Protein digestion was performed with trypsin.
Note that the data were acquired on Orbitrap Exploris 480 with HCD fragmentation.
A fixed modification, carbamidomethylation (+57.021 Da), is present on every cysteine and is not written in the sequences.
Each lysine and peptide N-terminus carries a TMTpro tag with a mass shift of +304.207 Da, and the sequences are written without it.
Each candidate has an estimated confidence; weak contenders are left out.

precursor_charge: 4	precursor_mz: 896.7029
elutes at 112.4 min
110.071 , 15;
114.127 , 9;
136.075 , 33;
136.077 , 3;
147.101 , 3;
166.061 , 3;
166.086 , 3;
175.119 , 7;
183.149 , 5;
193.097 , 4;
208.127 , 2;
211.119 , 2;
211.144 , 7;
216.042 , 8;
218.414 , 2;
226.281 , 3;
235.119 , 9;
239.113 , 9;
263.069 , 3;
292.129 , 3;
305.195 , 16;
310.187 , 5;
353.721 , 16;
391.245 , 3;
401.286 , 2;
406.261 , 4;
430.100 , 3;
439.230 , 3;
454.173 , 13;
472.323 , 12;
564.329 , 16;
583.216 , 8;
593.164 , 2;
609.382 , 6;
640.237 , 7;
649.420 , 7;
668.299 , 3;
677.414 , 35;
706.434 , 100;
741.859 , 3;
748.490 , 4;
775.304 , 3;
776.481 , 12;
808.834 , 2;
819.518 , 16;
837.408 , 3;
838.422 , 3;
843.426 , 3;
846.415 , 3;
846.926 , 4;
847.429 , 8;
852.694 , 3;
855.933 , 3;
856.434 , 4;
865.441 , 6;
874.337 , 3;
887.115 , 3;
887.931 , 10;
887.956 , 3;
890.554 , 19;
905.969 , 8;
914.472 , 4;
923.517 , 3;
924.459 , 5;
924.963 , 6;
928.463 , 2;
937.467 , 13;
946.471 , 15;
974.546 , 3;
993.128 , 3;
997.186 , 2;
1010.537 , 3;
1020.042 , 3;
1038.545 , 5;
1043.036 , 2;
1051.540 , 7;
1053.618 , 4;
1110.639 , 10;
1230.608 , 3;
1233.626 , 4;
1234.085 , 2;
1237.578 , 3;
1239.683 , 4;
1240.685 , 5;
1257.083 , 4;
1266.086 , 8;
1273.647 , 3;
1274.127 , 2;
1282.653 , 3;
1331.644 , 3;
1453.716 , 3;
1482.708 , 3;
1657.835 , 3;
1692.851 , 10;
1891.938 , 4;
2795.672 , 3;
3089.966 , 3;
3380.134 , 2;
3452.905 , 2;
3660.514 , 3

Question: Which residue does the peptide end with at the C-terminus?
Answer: R, arginine.

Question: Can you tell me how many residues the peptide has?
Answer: The peptide has 30 residues.

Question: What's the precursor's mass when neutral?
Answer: 3582.782 Da, i.e. (m/z − 1.00728) × 4.

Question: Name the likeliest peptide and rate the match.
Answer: TTGIVM(+15.99)DSGDGVTHTVPIY(+79.97)EGYALPHAILR
How sure: 0.99

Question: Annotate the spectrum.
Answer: 110.07 = H immonium, 136.08 = Y immonium, 175.12 = y1, 183.15 = PI-28 internal, 211.12 = TH-28 internal, 211.14 = PI internal, 216.04 = Y(ph) immonium, 235.12 = PH internal, 239.11 = TH internal, 263.07 = M(+15.99)D internal, 292.13 = GYA internal, 305.20 = y5^2, 353.72 = y6^2, 401.29 = y3, 406.26 = b1, 430.10 = Y(+79.97)EG internal, 439.23 = VTHT internal, 454.17 = PIY(+79.97) internal, 472.32 = y4, 564.33 = b3, 583.22 = PIY(+79.97)E internal, 593.16 = Y(+79.97)EGY internal, 609.38 = y5, 640.24 = PIY(+79.97)EG internal, 649.42 = a4, 677.41 = b4, 706.43 = y6, 741.86 = y12^2, 748.49 = a5, 776.48 = b5, 819.52 = y7, 837.41 = b14-18^2, 838.42 = y14-17^2, 846.42 = b14^2, 846.93 = y14^2, 887.93 = b15-18^2, 887.96 = y15-17^2, 890.55 = y8, 923.52 = b6, 937.47 = b16-18^2, 946.47 = b16^2, 974.55 = b7-64, 1038.55 = b7, 1051.54 = b18^2, 1053.62 = y9, 1110.64 = y10, 1233.63 = b10-64, 1237.58 = b20^2, 1239.68 = y11, 1240.69 = y11 13C, 1257.08 = b21-18^2, 1266.09 = b21^2, 1453.72 = b12, 1482.71 = y12, 1692.85 = y14, 1891.94 = b16

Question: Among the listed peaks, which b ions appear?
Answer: b1, b3, b4, b5, b6, b7, b12, b14, b16, b18, b20 and b21.

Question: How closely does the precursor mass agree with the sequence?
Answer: Theoretical m/z = 896.7011, thus error = +2.0 ppm.